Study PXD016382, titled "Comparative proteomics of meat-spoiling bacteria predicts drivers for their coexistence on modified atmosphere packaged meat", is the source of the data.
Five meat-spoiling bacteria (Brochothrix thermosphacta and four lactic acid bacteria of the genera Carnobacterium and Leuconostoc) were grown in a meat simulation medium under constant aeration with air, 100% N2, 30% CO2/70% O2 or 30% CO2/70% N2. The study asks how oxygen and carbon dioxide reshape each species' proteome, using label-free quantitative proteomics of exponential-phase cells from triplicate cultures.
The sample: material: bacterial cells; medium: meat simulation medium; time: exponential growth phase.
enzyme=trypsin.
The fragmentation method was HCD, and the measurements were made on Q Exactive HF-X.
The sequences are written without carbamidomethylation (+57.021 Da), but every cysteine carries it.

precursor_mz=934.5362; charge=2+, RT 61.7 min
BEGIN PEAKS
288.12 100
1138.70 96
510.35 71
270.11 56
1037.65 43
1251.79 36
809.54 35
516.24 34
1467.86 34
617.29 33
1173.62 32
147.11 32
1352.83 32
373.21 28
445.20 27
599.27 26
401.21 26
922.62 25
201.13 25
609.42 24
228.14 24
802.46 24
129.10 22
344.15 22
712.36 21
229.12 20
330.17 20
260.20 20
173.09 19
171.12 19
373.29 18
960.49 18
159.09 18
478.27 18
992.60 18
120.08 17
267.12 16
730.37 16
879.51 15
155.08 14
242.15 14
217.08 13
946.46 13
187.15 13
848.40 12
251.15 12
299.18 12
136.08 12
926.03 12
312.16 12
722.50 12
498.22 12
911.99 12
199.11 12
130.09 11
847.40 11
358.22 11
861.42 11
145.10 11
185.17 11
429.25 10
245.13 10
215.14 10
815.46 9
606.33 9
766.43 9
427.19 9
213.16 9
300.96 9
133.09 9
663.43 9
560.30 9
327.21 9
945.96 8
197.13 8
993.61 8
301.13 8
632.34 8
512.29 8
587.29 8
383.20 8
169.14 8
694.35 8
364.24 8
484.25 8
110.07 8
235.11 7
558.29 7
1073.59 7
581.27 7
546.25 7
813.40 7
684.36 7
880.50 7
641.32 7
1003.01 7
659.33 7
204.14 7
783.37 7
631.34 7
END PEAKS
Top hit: ATDLDTLTDLSLVHLIK
Confidence: almost certain
Modified residues: none; Error: +14.8 ppm; Explained intensity: 66%; From protein: Glutamate--tRNA ligase (gltX, A0A7Z8G574); Protein positions: 333-349; Measured neutral mass: 1867.058 Da; Residues the ladder does not order: A1-T2
Ion assignments: [(110.07, "imm H"), (129.10, "y1-H2O"), (130.09, "y1-NH3"), (145.10, "a2"), (147.11, "y1"), (155.08, "b2-H2O"), (173.09, "b2"), (185.17, "internal LV-CO"), (187.15, "internal TL-CO"), (197.13, "internal TL-H2O"), (201.13, "internal LS"), (213.16, "internal LV"), (215.14, "internal TL"), (217.08, "internal TD"), (229.12, "internal DL"), (251.15, "internal HL"), (260.20, "y2"), (270.11, "b3-H2O"), (288.12, "b3"), (312.16, "internal TDL-H2O"), (330.17, "internal TDL"), (344.15, "internal DLD"), (364.24, "internal HLI"), (373.21, "a4"), (373.29, "y3"), (383.20, "b4-H2O"), (401.21, "b4"), (445.20, "internal TDLD"), (498.22, "b5-H2O"), (510.35, "y4"), (516.24, "b5"), (599.27, "b6-H2O"), (609.42, "y5"), (617.29, "b6"), (712.36, "b7-H2O"), (722.50, "y6"), (730.37, "b7"), (809.54, "y7"), (813.40, "b8-H2O"), (922.62, "y8"), (926.03, "precursor-NH3²⁺"), (1037.65, "y9"), (1138.70, "y10"), (1251.79, "y11"), (1352.83, "y12"), (1467.86, "y13")]